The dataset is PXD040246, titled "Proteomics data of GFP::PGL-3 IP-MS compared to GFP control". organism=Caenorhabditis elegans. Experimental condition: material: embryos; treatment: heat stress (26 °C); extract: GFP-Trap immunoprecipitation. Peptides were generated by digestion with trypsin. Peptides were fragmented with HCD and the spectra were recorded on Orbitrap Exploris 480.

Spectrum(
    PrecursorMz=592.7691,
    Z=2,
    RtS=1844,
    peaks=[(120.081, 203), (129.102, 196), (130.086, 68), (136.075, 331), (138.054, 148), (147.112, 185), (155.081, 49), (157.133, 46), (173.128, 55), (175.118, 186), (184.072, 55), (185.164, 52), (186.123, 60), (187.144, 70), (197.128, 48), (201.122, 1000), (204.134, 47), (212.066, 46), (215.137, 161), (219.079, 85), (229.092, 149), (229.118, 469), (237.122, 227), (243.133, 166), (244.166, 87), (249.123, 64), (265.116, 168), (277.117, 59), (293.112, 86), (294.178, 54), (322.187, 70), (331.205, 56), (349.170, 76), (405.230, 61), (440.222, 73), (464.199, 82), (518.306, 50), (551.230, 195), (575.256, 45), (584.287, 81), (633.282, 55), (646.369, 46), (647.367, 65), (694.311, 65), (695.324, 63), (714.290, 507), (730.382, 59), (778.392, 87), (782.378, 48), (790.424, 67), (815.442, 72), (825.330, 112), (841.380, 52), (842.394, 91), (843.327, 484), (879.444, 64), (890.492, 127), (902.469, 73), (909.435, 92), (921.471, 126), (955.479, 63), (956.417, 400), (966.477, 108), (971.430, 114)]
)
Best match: DLLEYSDSDK
Posterior probability: 0.99
Chemical formula: C50H77N11O22
Theoretical neutral mass: 1183.5245 Da
Share of listed intensity explained: 55%
Cleavages seen: 7 of 9
Source protein: Vacuolar protein sorting-associated protein 33A (vps-33.1, P34260)
Protein positions: 399-408
Organism: Caenorhabditis elegans
Precursor neutral mass: 1183.524 Da
Peak labels: 201.122 = a2 | 714.290 = y6 | 843.327 = y7 | 229.118 = b2 | 956.417 = y8 | 136.075 = imm(Y) | 129.102 = y1-H2O | 551.230 = y5 | 147.112 = y1 | 265.116 = int EY-CO | 243.133 = int LE | 215.137 = int LE-CO | 825.330 = y7-H2O | 293.112 = int EY | 464.199 = y4 | 349.170 = y3 | 130.086 = y1-NH3